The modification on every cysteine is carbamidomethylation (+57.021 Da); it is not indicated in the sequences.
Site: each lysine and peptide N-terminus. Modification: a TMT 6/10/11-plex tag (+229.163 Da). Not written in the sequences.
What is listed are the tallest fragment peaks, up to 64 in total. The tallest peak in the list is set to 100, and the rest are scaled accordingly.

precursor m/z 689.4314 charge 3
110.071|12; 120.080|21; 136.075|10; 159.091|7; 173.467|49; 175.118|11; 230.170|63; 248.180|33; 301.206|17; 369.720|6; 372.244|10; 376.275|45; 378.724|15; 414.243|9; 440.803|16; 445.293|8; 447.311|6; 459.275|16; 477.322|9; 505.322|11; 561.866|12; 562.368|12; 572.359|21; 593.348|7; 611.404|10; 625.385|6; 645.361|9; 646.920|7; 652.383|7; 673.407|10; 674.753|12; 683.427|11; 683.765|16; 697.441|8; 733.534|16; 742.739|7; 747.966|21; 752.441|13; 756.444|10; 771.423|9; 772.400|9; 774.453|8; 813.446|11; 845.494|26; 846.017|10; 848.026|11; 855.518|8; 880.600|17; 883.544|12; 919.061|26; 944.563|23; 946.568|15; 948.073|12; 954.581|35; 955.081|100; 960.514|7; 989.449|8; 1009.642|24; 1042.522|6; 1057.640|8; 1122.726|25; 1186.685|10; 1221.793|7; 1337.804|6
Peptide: AASITTAVLEFKK 99%
Theoretical neutral mass: 2065.2756 Da; Precursor error: -1.5 ppm; Cleavages seen: 12 of 12; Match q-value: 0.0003; Protein: Carnitine O-acetyltransferase, mitochondrial (CTHT_0034140, G0S646); Location: 136-148; Stretches of unproven order: none
Annotated peaks: imm(F) at 120.080; tag ion at 230.170; b1 at 301.206; b2 at 372.244; y1 at 376.275; y3^2+ at 440.803; b3 at 459.275; y4^2+ at 505.322; y5^2+ at 561.866; y5^2+ isotope at 562.368; b4 at 572.359; y6^2+ at 611.404; y7^2+ at 646.920; b5 at 673.407; p-H2O^3+ at 683.427; p-H2O^3+ isotope at 683.765; y8^2+ at 697.441; y2 at 733.534; y9^2+ at 747.966; b6-H2O at 756.444; b6 at 774.453; b7 at 845.494; y11^2+ at 848.026; y3 at 880.600; y12^2+ at 883.544; b8 at 944.563; y4 at 1009.642; b9 at 1057.640; y5 at 1122.726; b10 at 1186.685; y6 at 1221.793

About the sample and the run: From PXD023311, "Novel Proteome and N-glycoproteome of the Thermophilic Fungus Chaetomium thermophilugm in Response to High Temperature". The material is from Thermochaetoides thermophila. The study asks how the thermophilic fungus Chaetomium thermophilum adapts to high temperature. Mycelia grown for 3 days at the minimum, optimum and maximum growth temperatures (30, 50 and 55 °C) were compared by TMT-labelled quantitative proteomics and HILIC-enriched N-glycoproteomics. Experimental condition: strain: CGMCC 3.17990; material: mycelium; medium: CCM medium; time: 3 days growth; temperature: 30, 50 and 55 °C mixed in one TMT set; fraction: 8. The protein sample was treated with trypsin for digestion. Acquisition: HCD on Q Exactive Plus.